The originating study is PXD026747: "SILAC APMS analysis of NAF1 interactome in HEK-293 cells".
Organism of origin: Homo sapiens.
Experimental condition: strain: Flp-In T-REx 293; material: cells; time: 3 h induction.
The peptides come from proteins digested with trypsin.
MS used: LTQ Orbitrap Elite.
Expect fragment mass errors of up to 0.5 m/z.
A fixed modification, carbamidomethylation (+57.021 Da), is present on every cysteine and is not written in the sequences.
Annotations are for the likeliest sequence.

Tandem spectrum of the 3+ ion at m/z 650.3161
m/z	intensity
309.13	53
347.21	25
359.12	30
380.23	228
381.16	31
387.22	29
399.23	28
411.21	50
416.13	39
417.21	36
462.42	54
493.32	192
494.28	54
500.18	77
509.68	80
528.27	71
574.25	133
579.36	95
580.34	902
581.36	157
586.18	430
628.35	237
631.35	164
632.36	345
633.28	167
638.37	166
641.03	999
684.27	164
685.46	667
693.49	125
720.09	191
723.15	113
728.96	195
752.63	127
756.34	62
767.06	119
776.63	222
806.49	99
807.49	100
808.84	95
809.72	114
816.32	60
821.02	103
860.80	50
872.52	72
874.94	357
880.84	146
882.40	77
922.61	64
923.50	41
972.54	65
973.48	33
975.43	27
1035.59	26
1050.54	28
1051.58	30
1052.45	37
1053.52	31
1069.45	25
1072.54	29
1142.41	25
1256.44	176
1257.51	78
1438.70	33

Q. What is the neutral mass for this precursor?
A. 1947.926 Da, obtained as 3 × (m/z − 1.00728).

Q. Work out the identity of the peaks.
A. y(11)-H2O++ (641.03); y(5)+ (580.34); b(12)++ (685.46); y(3)+ (380.23); b(14)-H2O++ (776.63); b(13)++ (728.96); y(4)+ (493.32); b(13)-H2O++ (720.09); b(11)+ (1256.44); y(5)+ iso1 (581.36); y(15)++ (880.84); y(6)+ (693.49); y(13)++ (767.06); b(15)++ (821.02); y(7)+ (807.49); b(11)+ iso1 (1257.51); y(8)+ (922.61); y(4)+ iso1 (494.28); y(2)+ (309.13); y(8)+ iso1 (923.50); b(4)+ (417.21); b(13)-H2O+ (1438.70); y(3)+ iso1 (381.16); y(9)-H2O+ (1051.58); b(4)-H2O+ (399.23); y(6)++ (347.21); y(9)+ (1069.45); b(10)+ (1142.41)

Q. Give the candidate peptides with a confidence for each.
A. TSIDAYDNFDNISLAQR(+6.02) [high, 99%]

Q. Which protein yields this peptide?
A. Clathrin heavy chain 1 (CLTC, Q00610), residues 1482 to 1498.

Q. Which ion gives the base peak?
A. The peak at m/z 641.03 is the ion y(11)-H2O++, which here means the last 11 residues (DNFDNISLAQR), charge 2+ after loss of water.

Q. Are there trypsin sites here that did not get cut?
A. None.